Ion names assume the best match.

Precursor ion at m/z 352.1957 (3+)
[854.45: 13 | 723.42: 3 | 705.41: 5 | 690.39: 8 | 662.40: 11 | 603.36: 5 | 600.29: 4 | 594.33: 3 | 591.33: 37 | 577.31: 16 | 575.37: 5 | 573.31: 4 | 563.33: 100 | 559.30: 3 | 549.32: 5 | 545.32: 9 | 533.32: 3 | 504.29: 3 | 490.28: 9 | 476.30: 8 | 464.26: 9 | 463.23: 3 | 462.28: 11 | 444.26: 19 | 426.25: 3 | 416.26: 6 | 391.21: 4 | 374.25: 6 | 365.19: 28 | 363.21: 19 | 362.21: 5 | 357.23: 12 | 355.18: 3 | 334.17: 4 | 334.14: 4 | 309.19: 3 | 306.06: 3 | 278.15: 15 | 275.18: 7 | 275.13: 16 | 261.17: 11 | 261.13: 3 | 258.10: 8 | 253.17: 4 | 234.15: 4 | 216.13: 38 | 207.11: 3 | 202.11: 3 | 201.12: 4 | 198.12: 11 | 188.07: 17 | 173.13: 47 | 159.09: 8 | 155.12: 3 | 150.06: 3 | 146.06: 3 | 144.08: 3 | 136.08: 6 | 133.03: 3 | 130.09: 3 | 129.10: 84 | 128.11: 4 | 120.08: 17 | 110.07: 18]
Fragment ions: {"150.06": "y1", "278.15": "y2", "365.19": "y3", "464.26": "y4", "854.45": "y7", "201.12": "b2", "357.23": "b3", "444.26": "b4", "591.33": "b5", "690.39": "b6", "261.13": "y2-NH3", "426.25": "b4-H2O", "573.31": "b5-H2O", "173.13": "a2", "416.26": "a4", "563.33": "a5", "662.40": "a6", "391.21": "RSF internal", "490.28": "RSFV internal", "504.29": "IRSF internal", "120.08": "imm(F)"}
Potential peptides:
1) SIRSFVSKM | 0.99
Modified residues: none | Formula: C46H79N13O13S | Theoretical neutral mass: 1053.5641 Da | Matched intensity: 48% | Backbone bonds with an ion: 7 of 8 | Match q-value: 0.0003 | Source protein: Trafficking protein particle complex subunit 1 (TRAPPC1, Q9Y5R8) | Taxon: Homo sapiens | Neutral mass: 1053.565 Da

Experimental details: The sample analysed here came from Homo sapiens. Recorded for this sample: material: primary tumor tissue (colon); clinical group: colorectal adenocarcinoma; extract: HLA class I peptides (W6/32 immunoprecipitation). Undigested sample; no protease applied. Data were collected on Orbitrap Ascend.